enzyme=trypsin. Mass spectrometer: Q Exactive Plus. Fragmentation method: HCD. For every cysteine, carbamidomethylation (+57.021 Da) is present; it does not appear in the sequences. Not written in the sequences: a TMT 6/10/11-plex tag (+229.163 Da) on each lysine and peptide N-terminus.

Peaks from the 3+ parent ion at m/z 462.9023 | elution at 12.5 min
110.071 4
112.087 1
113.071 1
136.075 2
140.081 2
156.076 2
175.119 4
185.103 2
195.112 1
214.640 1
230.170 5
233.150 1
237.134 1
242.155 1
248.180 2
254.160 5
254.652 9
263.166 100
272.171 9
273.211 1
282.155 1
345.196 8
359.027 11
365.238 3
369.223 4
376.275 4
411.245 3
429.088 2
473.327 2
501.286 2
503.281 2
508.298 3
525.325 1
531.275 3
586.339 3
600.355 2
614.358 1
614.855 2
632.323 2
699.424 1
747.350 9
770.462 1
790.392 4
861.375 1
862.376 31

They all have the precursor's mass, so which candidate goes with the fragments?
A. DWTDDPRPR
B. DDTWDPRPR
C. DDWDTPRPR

Answer: A

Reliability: very strong
Fragment matches: {"y1": 175.119, "y2": 272.171, "y3²⁺": 214.640, "y4": 525.325, "y4²⁺": 263.166, "b1": 345.196, "b2": 531.275, "b3": 632.323, "b4": 747.350, "b5": 862.376, "y2-H2O": 254.160, "y3-NH3": 411.245, "y4-NH3": 508.298, "y4-NH3²⁺": 254.652, "a2": 503.281, "R-NH3 immonium": 112.087, "tag ion": 230.170}